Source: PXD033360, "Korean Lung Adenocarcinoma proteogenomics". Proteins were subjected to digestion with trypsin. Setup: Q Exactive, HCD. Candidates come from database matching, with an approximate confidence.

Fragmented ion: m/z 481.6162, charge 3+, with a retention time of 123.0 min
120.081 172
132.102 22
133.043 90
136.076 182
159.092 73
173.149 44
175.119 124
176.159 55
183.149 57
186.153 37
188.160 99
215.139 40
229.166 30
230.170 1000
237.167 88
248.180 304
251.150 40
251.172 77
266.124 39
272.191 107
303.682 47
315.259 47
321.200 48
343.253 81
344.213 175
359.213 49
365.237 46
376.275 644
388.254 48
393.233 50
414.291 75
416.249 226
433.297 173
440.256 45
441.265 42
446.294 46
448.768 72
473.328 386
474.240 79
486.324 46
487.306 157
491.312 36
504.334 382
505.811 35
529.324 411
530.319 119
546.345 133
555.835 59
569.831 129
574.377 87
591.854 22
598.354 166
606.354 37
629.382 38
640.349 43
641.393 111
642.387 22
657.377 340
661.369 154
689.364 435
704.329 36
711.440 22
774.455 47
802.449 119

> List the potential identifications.
(+229.16)-WLC(+57.02)LHQK(+229.16)
Assignment confidence: firm, 99%

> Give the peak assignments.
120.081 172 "?"
132.102 22 "?"
133.043 90 "immonium C(cam)"
136.076 182 "?"
159.092 73 "immonium W"
173.149 44 "?"
175.119 124 "?"
176.159 55 "?"
183.149 57 "?"
186.153 37 "?"
188.160 99 "?"
215.139 40 "?"
229.166 30 "?"
230.170 1000 "intact tag"
237.167 88 "?"
248.180 304 "?"
251.150 40 "?"
251.172 77 "?"
266.124 39 "?"
272.191 107 "?"
303.682 47 "?"
315.259 47 "?"
321.200 48 "y3++"
343.253 81 "?"
344.213 175 "?"
359.213 49 "?"
365.237 46 "?"
376.275 644 "y1"
388.254 48 "a1"
393.233 50 "?"
414.291 75 "?"
416.249 226 "b1"
433.297 173 "?"
440.256 45 "?"
441.265 42 "?"
446.294 46 "?"
448.768 72 "?"
473.328 386 "?"
474.240 79 "?"
486.324 46 "y2-H2O"
487.306 157 "y2-NH3"
491.312 36 "?"
504.334 382 "y2"
505.811 35 "?"
529.324 411 "?"
530.319 119 "?"
546.345 133 "?"
555.835 59 "?"
569.831 129 "?"
574.377 87 "?"
591.854 22 "?"
598.354 166 "?"
606.354 37 "?"
629.382 38 "?"
640.349 43 "?"
641.393 111 "y3"
642.387 22 "?"
657.377 340 "?"
661.369 154 "a3"
689.364 435 "b3"
704.329 36 "?"
711.440 22 "?"
774.455 47 "a4"
802.449 119 "b4"

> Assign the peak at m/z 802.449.
It is b4 at m/z 802.449: the first 4 residues (WLCL), charge 1+.

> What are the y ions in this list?
y1, y2 and y3.

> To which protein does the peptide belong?
Mitochondrial ribonuclease P catalytic subunit (PRORP, O15091), residues 576 to 582.

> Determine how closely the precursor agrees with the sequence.
The calculated m/z equals 481.6163; accordingly, the error equals -0.1 ppm.